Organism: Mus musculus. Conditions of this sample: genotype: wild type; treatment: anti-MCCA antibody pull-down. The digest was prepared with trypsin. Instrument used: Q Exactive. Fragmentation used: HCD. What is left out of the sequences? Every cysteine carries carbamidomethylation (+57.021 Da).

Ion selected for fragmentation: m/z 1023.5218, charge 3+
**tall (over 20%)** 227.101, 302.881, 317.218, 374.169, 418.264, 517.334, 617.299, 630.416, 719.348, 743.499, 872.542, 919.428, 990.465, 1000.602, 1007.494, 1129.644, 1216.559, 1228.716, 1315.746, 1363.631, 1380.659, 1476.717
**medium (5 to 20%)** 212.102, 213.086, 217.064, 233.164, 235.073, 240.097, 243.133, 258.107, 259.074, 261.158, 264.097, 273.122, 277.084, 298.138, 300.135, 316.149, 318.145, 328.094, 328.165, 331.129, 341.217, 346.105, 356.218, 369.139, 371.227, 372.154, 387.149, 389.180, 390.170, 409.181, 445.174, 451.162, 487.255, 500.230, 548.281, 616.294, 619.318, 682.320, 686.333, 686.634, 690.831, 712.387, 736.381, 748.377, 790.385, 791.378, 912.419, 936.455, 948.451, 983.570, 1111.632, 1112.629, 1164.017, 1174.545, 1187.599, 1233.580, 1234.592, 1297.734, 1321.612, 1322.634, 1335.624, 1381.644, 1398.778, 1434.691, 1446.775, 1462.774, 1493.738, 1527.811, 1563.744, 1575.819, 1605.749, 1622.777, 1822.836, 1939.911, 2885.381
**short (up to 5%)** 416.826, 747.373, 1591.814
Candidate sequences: unidentified